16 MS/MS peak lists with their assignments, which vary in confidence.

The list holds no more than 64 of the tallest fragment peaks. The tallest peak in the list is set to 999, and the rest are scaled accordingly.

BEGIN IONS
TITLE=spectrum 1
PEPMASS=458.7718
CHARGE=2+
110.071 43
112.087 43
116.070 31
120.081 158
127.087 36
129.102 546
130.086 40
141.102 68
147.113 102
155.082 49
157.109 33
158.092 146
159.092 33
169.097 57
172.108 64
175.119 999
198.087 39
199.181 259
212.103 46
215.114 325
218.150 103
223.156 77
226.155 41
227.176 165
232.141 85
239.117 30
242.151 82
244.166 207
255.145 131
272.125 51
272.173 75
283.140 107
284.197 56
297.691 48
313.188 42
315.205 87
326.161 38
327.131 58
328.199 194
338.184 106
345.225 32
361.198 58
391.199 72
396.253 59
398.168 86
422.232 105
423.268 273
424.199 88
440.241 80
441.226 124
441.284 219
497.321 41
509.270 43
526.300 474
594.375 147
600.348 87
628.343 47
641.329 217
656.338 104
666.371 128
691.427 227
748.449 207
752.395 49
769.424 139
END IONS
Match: APGPPPRPK
Probability correct: 0.90
Could also be: none
Marked peaks:
y1-H2O	129.102
y6	691.427
y2	244.166
y7	748.449
y5	594.375
y1	147.113
a2	141.102
b2	169.097
y5++	297.691
immonium R-NH3	112.087
y2-H2O	226.155
y4	497.321
y1-NH3	130.086

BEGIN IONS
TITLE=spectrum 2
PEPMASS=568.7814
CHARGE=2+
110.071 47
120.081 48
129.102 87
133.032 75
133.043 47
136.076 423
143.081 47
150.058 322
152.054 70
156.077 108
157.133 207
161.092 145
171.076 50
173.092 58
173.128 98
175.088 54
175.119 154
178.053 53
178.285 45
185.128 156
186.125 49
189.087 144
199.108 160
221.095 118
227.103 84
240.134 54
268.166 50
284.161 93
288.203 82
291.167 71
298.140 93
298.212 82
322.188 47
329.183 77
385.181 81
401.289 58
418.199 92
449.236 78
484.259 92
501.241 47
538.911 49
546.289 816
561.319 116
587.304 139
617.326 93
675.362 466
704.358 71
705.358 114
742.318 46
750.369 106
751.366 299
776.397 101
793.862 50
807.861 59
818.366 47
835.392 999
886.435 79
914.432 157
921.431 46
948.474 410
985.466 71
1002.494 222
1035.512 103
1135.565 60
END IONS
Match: TSLC[+57.0215]NC[+57.0215]LLR
Probability correct: 0.99
Could also be: none
Marked peaks:
y6	835.392
y5	675.362
y7	948.474
y1	175.119
a2	161.092
b2	189.087
y4	561.319
y8	1035.512
b3-H2O	284.161
y6++	418.199
y2	288.203
y3	401.289
b2-H2O	171.076
y6-NH3	818.366
immonium C(cam)	133.043

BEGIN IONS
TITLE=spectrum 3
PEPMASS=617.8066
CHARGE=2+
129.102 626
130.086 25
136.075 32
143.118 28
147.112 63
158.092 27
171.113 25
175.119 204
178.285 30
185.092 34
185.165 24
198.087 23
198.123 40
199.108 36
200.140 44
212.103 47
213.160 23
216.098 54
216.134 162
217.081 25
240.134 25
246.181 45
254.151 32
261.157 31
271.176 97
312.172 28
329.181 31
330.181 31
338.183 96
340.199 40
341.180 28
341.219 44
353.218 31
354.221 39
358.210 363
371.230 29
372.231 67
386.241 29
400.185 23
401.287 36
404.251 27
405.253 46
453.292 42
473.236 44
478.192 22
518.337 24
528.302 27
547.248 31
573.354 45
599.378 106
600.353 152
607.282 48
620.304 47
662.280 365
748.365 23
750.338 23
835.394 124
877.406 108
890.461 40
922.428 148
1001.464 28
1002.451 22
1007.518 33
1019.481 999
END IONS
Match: SKPSSQFDPNK
Probability correct: 0.99
Could also be: none
Marked peaks:
y9	1019.481
y1-H2O	129.102
int(PSSQFD)	662.280
y3	358.210
b2	216.134
y8	922.428
y7	835.394
b8	877.406
y1	147.112
int(SQ)	216.098
y5	620.304
int(PN)	212.103
y4	473.236
y3-H2O	340.199
b2-H2O	198.123
b2-NH3	199.108
int(PS)	185.092
y2	261.157
int(PSSQF)	547.248
y3-NH3	341.180
y9-H2O	1001.464
y1-NH3	130.086
int(PSSQ)	400.185
y6	748.365
int(SQ-H2O)	198.087
int(SQFD)	478.192
y9-NH3	1002.451

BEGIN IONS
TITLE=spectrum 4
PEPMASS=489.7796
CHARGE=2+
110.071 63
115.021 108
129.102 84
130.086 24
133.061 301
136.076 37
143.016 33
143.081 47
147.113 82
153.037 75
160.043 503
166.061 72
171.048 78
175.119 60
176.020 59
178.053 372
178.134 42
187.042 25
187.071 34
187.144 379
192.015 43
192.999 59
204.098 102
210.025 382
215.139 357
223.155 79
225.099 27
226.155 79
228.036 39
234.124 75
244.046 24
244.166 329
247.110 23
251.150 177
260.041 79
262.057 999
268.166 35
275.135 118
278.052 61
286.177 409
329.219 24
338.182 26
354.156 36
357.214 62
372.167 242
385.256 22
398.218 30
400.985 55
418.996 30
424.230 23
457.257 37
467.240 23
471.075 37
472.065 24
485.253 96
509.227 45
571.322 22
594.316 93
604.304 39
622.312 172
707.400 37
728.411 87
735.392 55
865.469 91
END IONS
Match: LHSFHIPK
Probability correct: 0.99
Could also be: none
Marked peaks:
y2	244.166
b2	251.150
b5	622.312
b4	485.253
a5	594.316
y7	865.469
y6	728.411
y1-H2O	129.102
y1	147.113
a2	223.155
y2-H2O	226.155
b4-H2O++	234.124
immonium H	110.071
b6	735.392
b5-H2O	604.304
a6	707.400
a4	457.257
b3	338.182
y1-NH3	130.086
b4-H2O	467.240
y7-H2O++	424.230

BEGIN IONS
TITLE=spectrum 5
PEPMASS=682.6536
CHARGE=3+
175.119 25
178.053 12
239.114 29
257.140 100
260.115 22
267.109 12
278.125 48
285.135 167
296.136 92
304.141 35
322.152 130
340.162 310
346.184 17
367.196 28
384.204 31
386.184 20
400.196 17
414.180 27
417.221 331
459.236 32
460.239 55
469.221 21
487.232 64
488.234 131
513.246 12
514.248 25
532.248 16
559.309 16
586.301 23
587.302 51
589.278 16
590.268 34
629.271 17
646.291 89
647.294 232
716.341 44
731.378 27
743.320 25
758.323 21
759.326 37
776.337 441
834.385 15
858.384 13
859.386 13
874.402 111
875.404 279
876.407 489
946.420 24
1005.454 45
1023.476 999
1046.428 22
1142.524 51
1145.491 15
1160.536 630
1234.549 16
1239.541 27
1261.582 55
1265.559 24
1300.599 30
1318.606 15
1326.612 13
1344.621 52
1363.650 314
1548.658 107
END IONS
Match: HKEDLHNANDC[+57.0215]DVHTLK
Probability correct: 0.60
Could also be: none
Marked peaks:
prec++	1023.476
b7	874.402
b13	1548.658
y16-NH3++	946.420

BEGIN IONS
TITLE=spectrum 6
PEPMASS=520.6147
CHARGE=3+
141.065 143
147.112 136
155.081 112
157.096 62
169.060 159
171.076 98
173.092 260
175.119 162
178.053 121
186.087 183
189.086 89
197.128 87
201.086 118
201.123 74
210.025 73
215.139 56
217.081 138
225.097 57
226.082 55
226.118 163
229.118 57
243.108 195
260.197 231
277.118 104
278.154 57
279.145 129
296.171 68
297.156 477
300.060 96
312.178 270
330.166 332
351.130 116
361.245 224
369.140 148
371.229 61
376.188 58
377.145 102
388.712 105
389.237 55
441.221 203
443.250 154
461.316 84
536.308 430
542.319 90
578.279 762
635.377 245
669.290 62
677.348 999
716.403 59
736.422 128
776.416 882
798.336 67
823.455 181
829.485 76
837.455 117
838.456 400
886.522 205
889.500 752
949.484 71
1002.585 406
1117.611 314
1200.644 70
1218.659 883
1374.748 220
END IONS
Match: ANGVTDLLVVHEHR
Probability correct: 0.99
Could also be: none
Marked peaks:
y5	677.348
y10	1218.659
y6	776.416
y4	578.279
y7	889.500
y8	1002.585
int(TDL)	330.166
y9	1117.611
y2	312.178
y12	1374.748
y3	441.221
b3	243.108
b2	186.087
y1	175.119
b2-NH3	169.060
int(TDLL)	443.250
int(TD)	217.081
y6++	388.712
int(TD-CO)	189.086
int(VT)	201.123
y10-H2O	1200.644
int(GV)	157.096
b3-H2O	225.097
int(DL)	229.118
b3-NH3	226.082

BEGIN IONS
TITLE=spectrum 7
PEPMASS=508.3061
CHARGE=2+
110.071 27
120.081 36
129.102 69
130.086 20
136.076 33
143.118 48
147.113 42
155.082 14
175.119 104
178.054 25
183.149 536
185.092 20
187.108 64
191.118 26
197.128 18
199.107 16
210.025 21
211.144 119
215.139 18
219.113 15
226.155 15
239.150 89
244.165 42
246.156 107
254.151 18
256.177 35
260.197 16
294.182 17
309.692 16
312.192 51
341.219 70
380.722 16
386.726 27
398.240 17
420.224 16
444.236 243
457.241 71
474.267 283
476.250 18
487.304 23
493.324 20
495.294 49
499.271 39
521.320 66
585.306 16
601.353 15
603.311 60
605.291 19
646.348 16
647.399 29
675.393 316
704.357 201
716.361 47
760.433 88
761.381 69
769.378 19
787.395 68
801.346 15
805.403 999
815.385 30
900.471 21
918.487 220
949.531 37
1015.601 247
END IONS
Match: VRPPAPGPPK
Probability correct: 0.99
Could also be: none
Marked peaks:
b7	675.393
prec	1015.601
b2-NH3	239.150
y8	760.433
y3	341.219
y1-H2O	129.102
b5	521.320
y5	495.294
y2	244.165
y1	147.113
b2	256.177
a7	647.399
b8++	386.726
y1-NH3	130.086
a5	493.324
y4	398.240
b6++	309.692
y8++	380.722
b6-NH3	601.353
y2-H2O	226.155

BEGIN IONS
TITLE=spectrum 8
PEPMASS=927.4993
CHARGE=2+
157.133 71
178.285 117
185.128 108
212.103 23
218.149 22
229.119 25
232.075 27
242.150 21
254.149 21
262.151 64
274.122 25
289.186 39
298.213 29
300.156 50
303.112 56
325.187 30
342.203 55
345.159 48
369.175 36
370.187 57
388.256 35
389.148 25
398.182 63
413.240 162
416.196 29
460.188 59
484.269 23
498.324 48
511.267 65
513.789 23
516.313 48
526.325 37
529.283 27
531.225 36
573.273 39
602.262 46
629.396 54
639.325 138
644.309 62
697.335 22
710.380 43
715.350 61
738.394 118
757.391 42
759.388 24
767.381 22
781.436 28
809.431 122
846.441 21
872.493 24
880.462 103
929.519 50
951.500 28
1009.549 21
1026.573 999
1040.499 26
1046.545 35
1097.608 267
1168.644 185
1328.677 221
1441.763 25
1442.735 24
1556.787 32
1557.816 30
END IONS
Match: ALLDLC[+57.0215]AAPGGWLQVAAK
Probability correct: 0.99
Could also be: none
Marked peaks:
y10	1026.573
y11	1097.608
y13	1328.677
y12	1168.644
b4	413.240
int(PGGWLQ)	639.325
b2	185.128
a2	157.133
int(PGGWL)	511.267
int(PGGW)	398.182
int(DLC[+57.0215]A)	460.188
int(C[+57.0215]AA)	303.112
int(LLD)	342.203
y6	629.396
y9	929.519
y5	516.313
int(LC[+57.0215]A)	345.159
b7	757.391
y3	289.186
b5	526.325
y4	388.256
y15	1556.787
b3	298.213
int(LC[+57.0215]AA)	416.196
int(C[+57.0215]A)	232.075
y14	1441.763
int(LD)	229.119
int(LC[+57.0215])	274.122
int(DLC[+57.0215])	389.148
y8	872.493
y10++	513.789
int(PGG)	212.103
y2	218.149
int(LQ)	242.150
y10-NH3	1009.549

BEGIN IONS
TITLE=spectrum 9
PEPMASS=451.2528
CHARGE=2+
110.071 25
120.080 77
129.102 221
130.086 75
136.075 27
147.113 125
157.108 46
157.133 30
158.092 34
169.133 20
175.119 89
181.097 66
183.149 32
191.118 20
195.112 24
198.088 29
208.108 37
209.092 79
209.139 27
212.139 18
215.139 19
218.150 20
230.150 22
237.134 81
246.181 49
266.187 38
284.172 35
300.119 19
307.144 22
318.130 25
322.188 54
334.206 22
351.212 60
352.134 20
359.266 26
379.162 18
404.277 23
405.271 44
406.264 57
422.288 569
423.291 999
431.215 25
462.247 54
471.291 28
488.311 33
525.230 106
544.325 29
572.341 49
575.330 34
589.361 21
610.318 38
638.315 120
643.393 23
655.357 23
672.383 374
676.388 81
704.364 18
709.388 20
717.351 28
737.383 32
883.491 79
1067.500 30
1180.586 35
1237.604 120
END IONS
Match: QPSTELVK
Probability correct: 0.99
Could also be: none
Marked peaks:
y1-H2O	129.102
y1	147.113
b6-H2O	638.315
b5-H2O	525.230
y6	676.388
b2-NH3	209.092
y1-NH3	130.086
y2	246.181
b2-H2O	208.108
y4	488.311
b7-H2O	737.383
y3	359.266
y5	589.361

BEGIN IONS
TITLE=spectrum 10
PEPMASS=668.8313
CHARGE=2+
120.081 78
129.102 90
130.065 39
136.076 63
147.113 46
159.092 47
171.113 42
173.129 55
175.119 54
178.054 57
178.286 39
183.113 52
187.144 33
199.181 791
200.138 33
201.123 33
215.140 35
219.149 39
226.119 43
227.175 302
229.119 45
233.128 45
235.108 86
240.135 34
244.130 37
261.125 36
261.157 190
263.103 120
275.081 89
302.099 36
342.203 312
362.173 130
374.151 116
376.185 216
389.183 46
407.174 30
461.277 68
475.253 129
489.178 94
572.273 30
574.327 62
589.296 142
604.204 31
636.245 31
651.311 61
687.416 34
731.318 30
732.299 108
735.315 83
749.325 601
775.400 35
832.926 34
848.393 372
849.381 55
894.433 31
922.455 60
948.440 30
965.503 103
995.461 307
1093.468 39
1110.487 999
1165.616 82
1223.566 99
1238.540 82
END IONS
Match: LLDFVC[+57.0215]NVDNK
Probability correct: 0.99
Could also be: none
Marked peaks:
y9	1110.487
a2	199.181
y6	749.325
y7	848.393
b3	342.203
y8	995.461
b2	227.175
y3	376.185
y2	261.157
y5	589.296
int(DFV)	362.173
y4	475.253
int(DF)	263.103
int(VC[+57.0215]N)	374.151
y6-NH3	732.299
y10	1223.566
int(C[+57.0215]NVD)	489.178
y1-H2O	129.102
int(C[+57.0215]N)	275.081
int(DF-CO)	235.108
immonium F	120.081
y1	147.113
int(LD)	229.119
y9-NH3	1093.468
y2-NH3	244.130
int(LD-CO)	201.123
y6-H2O	731.318
int(FVC[+57.0215])	407.174
y5-NH3	572.273

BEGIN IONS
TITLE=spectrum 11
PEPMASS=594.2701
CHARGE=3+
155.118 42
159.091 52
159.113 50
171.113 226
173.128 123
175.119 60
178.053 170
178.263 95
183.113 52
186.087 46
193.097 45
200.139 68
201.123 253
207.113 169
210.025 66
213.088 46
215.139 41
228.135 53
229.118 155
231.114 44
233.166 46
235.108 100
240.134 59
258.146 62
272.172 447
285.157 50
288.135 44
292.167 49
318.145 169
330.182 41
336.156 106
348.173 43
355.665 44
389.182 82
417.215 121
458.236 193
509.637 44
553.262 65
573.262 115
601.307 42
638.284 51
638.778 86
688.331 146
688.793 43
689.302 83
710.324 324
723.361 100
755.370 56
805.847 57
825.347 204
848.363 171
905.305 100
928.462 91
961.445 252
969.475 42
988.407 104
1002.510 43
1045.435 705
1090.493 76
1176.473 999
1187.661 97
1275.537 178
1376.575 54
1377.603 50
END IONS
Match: VASFTVMGYDHDGEPR
Probability correct: 0.99
Could also be: none
Marked peaks:
y10	1176.473
y9	1045.435
y2	272.172
y6	710.324
int(TV)	201.123
b2	171.113
y7	825.347
y4	458.236
y11	1275.537
int(SF-CO)	207.113
int(SFT-H2O)	318.145
int(TV-CO)	173.128
y5	573.262
int(SFT)	336.156
y8	988.407
int(SF)	235.108
int(TVMG)	389.182
b3	258.146
y1	175.119
b3-H2O	240.134
y14++	805.847
y12	1376.575
int(TV-H2O)	183.113
int(VM)	231.114
int(VMG)	288.135
y6++	355.665
y12++	688.793

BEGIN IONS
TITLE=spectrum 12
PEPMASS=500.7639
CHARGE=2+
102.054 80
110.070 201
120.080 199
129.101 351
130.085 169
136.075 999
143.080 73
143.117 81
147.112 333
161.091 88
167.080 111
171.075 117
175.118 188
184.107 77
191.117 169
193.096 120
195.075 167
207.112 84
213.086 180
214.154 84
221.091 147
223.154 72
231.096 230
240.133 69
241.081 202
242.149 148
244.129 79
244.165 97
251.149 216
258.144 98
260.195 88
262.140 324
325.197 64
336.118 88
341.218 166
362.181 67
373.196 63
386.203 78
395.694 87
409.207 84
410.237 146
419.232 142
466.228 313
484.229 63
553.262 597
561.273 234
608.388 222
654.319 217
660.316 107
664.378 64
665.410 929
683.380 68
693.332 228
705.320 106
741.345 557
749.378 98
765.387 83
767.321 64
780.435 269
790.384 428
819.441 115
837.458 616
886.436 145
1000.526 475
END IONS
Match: AFQHLEQK
Probability correct: 0.85
Could also be: none
Marked peaks:
prec	1000.526
y1-H2O	129.101
y1	147.112
b4-H2O	466.228
immonium H	110.070
immonium F	120.080
a2	191.117
y1-NH3	130.085
y2-NH3	258.144
y6-NH3	765.387
immonium E	102.054
y3-H2O	386.203
b4	484.229

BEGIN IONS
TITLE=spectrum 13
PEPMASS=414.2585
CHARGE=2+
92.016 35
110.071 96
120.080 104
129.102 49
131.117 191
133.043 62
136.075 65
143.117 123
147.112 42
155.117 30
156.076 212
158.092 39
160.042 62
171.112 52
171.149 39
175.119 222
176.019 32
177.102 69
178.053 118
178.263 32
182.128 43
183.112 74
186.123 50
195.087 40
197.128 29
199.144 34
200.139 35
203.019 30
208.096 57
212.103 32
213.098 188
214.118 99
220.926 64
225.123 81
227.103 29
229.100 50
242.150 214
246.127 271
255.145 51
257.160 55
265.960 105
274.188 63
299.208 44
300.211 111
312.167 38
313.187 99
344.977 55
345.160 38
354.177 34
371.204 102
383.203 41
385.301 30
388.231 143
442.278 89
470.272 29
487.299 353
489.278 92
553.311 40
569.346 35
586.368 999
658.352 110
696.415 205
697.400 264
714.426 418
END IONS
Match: IQVVNVR
Probability correct: 0.99
Could also be: none
Marked peaks:
y5	586.368
y6	714.426
y4	487.299
y6-NH3	697.400
y1	175.119
b2	242.150
y3	388.231
y3-NH3	371.204
int(VVN)	313.187
int(VN)	214.118
b2-NH3	225.123
y2	274.188
y2-NH3	257.160
int(VN-CO)	186.123
int(VV-CO)	171.149
y1-NH3	158.092
y5-NH3	569.346
int(VV)	199.144
y4-NH3	470.272

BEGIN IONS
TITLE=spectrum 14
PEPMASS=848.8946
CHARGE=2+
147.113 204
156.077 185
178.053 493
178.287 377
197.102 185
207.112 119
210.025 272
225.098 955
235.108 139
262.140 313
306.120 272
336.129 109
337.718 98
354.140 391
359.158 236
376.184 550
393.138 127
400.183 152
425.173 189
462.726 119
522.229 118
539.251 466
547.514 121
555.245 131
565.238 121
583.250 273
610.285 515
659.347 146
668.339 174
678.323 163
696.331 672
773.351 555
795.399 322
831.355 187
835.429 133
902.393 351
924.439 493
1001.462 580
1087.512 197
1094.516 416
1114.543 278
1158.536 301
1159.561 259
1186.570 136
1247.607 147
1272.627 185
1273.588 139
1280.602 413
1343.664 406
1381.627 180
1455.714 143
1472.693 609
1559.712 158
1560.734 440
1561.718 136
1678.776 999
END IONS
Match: HSEASAIVEYAYNDK
Probability correct: 0.99
Could also be: none
Marked peaks:
b2	225.098
b7	696.331
y13	1472.693
y8	1001.462
y6	773.351
y3	376.184
y5	610.285
b9	924.439
y4	539.251
y12	1343.664
b3	354.140
y7	902.393
b8	795.399
y2	262.140
b11	1158.536
y9	1114.543
b6	583.250
y3-NH3	359.158
y1	147.113
b10	1087.512
b4	425.173
y11	1272.627
a2	197.102
a7	668.339
b7-H2O	678.323
y14	1559.712
int(YA)	235.108
int(YND)	393.138
b6-H2O	565.238
b9++	462.726
int(YA-CO)	207.112
y4-NH3	522.229
b3-H2O	336.129

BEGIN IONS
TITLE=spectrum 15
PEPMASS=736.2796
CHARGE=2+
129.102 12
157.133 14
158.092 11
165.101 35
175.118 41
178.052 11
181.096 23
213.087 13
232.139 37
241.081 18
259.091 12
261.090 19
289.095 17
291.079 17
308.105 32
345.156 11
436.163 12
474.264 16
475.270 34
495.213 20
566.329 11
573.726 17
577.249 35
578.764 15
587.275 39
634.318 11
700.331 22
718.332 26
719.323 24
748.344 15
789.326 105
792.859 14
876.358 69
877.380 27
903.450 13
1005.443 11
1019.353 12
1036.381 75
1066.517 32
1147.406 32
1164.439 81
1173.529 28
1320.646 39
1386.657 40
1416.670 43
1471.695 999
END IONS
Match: FC[+57.0215]QC[+57.0215]SPDC[+57.0215]QNR
Probability correct: 0.99
Could also be: none
Marked peaks:
y6	789.326
y9	1164.439
y8	1036.381
y7	876.358
y1	175.118
y4	577.249
b2	308.105
y9-NH3	1147.406
y9-H2O++	573.726
b3	436.163
y8-NH3	1019.353
y1-NH3	158.092

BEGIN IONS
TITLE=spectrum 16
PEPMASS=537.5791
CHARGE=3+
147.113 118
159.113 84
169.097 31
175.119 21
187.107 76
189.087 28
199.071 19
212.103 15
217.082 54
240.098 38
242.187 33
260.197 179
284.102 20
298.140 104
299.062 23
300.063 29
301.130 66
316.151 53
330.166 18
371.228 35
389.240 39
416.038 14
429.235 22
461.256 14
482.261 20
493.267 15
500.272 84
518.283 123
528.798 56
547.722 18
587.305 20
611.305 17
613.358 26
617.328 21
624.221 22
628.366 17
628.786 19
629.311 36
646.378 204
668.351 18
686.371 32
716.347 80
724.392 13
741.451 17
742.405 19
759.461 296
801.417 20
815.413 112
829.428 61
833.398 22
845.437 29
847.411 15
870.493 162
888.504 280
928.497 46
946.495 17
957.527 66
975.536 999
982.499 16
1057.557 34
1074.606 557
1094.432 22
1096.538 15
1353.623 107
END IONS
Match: EQPC[+57.0215]NHDINNELK
Probability correct: 0.90
Could also be: none
Marked peaks:
y2	260.197
y1	147.113
y11	1353.623
y3	389.240
b2-H2O	240.098
y3-H2O	371.228
y2-H2O	242.187
y7	845.437
y5	617.328
y10++	628.786
y8	982.499
y9	1096.538

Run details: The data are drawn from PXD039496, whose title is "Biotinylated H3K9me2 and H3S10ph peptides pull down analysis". Source organism: Mus musculus. Protease for the digest: trypsin. The mass spectrometer was Orbitrap Fusion Lumos. Note that fragments of known charge are reported as if singly charged.